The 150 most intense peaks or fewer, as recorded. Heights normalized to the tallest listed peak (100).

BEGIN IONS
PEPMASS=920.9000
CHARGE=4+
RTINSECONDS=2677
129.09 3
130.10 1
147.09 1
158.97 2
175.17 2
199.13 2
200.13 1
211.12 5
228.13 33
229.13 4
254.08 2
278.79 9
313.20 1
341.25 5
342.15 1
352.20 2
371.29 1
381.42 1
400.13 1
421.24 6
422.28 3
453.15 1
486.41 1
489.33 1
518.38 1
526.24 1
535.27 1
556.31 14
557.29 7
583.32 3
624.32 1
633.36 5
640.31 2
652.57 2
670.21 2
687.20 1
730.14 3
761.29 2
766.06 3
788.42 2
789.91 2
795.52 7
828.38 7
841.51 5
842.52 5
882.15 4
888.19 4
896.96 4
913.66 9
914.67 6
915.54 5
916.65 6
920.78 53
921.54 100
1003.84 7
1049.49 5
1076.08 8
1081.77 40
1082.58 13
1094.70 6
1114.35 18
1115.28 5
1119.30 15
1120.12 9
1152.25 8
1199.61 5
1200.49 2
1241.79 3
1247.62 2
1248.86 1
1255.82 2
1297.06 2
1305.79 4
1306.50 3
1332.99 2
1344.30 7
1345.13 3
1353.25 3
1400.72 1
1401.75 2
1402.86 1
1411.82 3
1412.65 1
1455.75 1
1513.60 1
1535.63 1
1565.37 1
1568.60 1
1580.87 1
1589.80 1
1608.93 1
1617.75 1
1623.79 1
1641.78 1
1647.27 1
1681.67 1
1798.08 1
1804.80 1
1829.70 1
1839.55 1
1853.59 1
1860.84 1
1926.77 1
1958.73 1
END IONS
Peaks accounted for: y1 = 175.17; y5 = 556.31; y5++ = 278.79; y10++ = 583.32; y13++ = 766.06; y21++ = 1241.79; y21+++ = 828.38; y29+++ = 1114.35; b2 = 228.13; b3 = 341.25; b6 = 624.32; b7 = 761.29; b7++ = 381.42; b11 = 1199.61; b19++ = 1076.08; y19-H3PO4++ = 1094.70; y19-H3PO4+++ = 730.14; y22-H2O++ = 1297.06; b2-NH3 = 211.12; b4-NH3 = 421.24; b8-NH3 = 841.51; a3 = 313.20; y28+++ or y29-H3PO4+++ = 1081.77; b20++ or y30-H3PO4+++ = 1119.30; b21-H3PO4++ or y30+++ = 1152.25; p-H2O++++ = 916.65; y5 13C = 557.29; b11 13C = 1200.49
Putative peptide: VQIPVSHPDPEPVS[Phospho]DNEDDSYDEEVHDPRAGR (moderate) or VQIPVSHPDPEPVSDNEDDSY[Phospho]DEEVHDPRAGR (very low)
The doubt is over which residue is modified.
From protein: Tight junction protein 1 (Tjp1, P39447) | Measured neutral mass: 3679.571 Da

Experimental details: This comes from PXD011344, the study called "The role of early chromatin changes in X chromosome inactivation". Sample from Mus musculus. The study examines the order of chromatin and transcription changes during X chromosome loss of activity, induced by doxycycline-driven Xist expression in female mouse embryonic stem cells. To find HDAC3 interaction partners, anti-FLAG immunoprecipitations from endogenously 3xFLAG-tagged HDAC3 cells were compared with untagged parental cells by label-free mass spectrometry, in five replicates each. Recorded for this sample: strain: TX1072 female embryonic stem cell line or derived clone; material: embryonic stem cell nuclear extract; extract: anti-FLAG immunoprecipitation, on-bead digest. The protease here was trypsin. Instrument: Orbitrap Fusion, HCD. Fragment tolerance: 0.5 m/z.